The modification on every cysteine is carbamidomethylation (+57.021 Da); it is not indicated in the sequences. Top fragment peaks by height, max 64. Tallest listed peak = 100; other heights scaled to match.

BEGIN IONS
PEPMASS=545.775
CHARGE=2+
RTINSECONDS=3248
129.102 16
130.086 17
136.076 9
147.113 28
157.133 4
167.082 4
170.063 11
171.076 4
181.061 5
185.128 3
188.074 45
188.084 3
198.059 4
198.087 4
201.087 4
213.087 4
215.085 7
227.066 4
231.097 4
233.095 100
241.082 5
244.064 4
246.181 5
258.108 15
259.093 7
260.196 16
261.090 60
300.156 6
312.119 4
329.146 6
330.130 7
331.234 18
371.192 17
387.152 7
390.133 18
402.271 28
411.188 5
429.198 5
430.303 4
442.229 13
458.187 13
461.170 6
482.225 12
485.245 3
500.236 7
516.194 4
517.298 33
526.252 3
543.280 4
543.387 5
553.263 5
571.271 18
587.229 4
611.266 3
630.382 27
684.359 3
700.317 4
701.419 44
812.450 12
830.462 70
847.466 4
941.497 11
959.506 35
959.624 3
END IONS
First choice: MEEAIDAAIK
Chance of being right: 0.99
Modified residues: none | Formula: C46H79N11O17S | Matched intensity: 72% | Bonds covered: 9 of 9 | Measured neutral mass: 1089.535 Da | Order not fixed by the main ion series: none
Explained peaks: y1 +K = 147.113 | y2 +I = 260.196 | y3 +A = 331.234 | y4 +A = 402.271 | y5 +D = 517.298 | y6 +I = 630.382 | y7 +A = 701.419 | y8 +E = 830.462 | y9 +E = 959.506 | b2 +ME = 261.090 | b3 +E = 390.133 | b4 +A = 461.170 | y1-H2O = 129.102 | y1-NH3 = 130.086 | y8-H2O = 812.450 | y9-H2O = 941.497 | a2 = 233.095 | internal-AI-CO = 157.133 | internal-AI = 185.128 | internal-EA = 201.087 | internal-EE-CO = 231.097 | internal-EE-H2O = 241.082 | internal-DAA = 258.108 | internal-EE = 259.093 | internal-AID = 300.156 | internal-EEA-H2O = 312.119 | internal-EEA = 330.130 | internal-AIDA = 371.192 | internal-EAID = 429.198

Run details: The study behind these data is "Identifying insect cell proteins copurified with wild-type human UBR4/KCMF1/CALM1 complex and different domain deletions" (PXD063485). The specimen is from Trichoplusia ni. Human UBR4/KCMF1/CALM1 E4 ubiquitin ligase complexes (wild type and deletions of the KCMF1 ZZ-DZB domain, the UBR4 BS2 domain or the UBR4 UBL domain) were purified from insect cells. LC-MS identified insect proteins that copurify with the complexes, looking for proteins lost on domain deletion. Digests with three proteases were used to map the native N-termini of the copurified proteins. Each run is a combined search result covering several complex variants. Recorded for this sample: strain: High Five cells; material: purified recombinant human UBR4/KCMF1/CALM1 complex with copurified insect proteins; extract: HisTrap affinity and size-exclusion purification. Digest: trypsin. The instrument was Orbitrap Exploris 480, and the fragmentation method was HCD.